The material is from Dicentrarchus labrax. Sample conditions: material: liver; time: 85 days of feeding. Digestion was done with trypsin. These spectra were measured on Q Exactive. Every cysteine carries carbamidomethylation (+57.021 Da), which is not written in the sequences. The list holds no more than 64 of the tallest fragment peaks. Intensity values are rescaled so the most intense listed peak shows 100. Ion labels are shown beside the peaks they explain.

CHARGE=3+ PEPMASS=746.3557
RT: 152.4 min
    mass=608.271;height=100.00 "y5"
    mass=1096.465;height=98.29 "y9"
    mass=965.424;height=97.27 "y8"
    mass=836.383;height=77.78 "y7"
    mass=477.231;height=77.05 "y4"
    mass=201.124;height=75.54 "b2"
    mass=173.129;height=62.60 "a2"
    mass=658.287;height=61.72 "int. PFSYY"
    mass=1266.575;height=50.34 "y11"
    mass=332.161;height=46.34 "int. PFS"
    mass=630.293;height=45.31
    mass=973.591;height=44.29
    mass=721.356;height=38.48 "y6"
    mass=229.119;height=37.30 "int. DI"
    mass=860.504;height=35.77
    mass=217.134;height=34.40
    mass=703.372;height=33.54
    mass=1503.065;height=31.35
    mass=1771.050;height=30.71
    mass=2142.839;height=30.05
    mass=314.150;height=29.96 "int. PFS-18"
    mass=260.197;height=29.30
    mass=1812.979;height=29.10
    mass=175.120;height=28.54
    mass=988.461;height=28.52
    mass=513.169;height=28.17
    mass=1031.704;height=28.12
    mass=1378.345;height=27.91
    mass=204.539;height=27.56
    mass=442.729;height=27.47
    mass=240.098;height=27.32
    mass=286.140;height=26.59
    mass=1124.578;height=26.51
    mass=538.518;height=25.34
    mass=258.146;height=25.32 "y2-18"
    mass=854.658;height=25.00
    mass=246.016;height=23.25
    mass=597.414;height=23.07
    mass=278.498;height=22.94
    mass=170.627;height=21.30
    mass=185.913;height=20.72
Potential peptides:
1. VTPFSYYIGIMEDIMNSEK | 90%
Modified residues: none | Chemical formula: C101H153N21O32S2 | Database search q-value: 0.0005 | Species: Dicentrarchus labrax | Residues whose order the peaks leave open: V1-T2, P3-I8, G9-I10, N16-K19